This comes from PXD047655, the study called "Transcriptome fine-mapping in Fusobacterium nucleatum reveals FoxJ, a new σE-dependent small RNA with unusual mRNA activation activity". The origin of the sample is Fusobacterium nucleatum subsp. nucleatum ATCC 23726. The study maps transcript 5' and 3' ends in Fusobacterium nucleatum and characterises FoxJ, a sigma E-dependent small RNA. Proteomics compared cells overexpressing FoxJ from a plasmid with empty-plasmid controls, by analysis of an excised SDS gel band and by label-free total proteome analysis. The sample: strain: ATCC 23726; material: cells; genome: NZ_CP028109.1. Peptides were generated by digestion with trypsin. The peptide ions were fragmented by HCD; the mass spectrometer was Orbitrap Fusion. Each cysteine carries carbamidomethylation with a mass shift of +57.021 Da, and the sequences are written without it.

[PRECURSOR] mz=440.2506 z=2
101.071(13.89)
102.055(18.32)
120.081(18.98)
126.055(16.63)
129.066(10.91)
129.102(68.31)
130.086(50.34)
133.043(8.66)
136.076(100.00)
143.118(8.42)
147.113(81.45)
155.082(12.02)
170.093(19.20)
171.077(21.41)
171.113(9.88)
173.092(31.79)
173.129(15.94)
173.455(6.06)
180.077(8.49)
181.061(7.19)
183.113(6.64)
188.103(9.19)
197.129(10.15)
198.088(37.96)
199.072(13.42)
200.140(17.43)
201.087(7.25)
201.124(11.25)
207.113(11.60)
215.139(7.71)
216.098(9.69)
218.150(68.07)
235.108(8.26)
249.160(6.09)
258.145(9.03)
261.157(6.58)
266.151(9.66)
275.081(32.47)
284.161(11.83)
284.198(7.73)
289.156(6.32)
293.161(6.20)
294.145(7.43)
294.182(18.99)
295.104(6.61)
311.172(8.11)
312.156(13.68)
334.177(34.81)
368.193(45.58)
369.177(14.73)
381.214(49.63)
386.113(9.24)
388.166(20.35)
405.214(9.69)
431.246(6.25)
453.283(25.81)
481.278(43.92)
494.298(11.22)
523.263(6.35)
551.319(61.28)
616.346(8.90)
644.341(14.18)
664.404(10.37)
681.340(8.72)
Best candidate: QSIGLYAK (prob. 0.99)
PTMs: none
Molecular formula: C40H66N10O12
Monoisotopic mass: 878.4862 Da
Precursor mass error: +0.5 ppm
Taxon: Fusobacterium nucleatum
Measured neutral mass: 878.487 Da
Residues the ladder does not order: Q1-S2
Assignments:
101.071(13.89) "a1"
102.055(18.32) "?"
120.081(18.98) "?"
126.055(16.63) "?"
129.066(10.91) "?"
129.102(68.31) "y1-H2O"
130.086(50.34) "y1-NH3"
133.043(8.66) "?"
136.076(100.00) "immonium Y"
143.118(8.42) "IG-CO internal"
147.113(81.45) "y1"
155.082(12.02) "?"
170.093(19.20) "?"
171.077(21.41) "?"
171.113(9.88) "IG internal"
173.092(31.79) "?"
173.129(15.94) "?"
173.455(6.06) "?"
180.077(8.49) "?"
181.061(7.19) "?"
183.113(6.64) "?"
188.103(9.19) "a2"
197.129(10.15) "?"
198.088(37.96) "b2-H2O"
199.072(13.42) "b2-NH3"
200.140(17.43) "y2-H2O"
201.087(7.25) "?"
201.124(11.25) "y2-NH3"
207.113(11.60) "YA-CO internal"
215.139(7.71) "?"
216.098(9.69) "b2"
218.150(68.07) "y2"
235.108(8.26) "YA internal"
249.160(6.09) "?"
258.145(9.03) "SIG internal"
261.157(6.58) "?"
266.151(9.66) "?"
275.081(32.47) "?"
284.161(11.83) "?"
284.198(7.73) "IGL internal"
289.156(6.32) "?"
293.161(6.20) "?"
294.145(7.43) "?"
294.182(18.99) "?"
295.104(6.61) "?"
311.172(8.11) "b3-H2O"
312.156(13.68) "b3-NH3"
334.177(34.81) "GLY internal"
368.193(45.58) "b4-H2O"
369.177(14.73) "b4-NH3"
381.214(49.63) "y3"
386.113(9.24) "?"
388.166(20.35) "?"
405.214(9.69) "GLYA internal"
431.246(6.25) "precursor-H2O 2+"
453.283(25.81) "?"
481.278(43.92) "b5-H2O"
494.298(11.22) "y4"
523.263(6.35) "?"
551.319(61.28) "y5"
616.346(8.90) "?"
644.341(14.18) "b6-H2O"
664.404(10.37) "y6"
681.340(8.72) "?"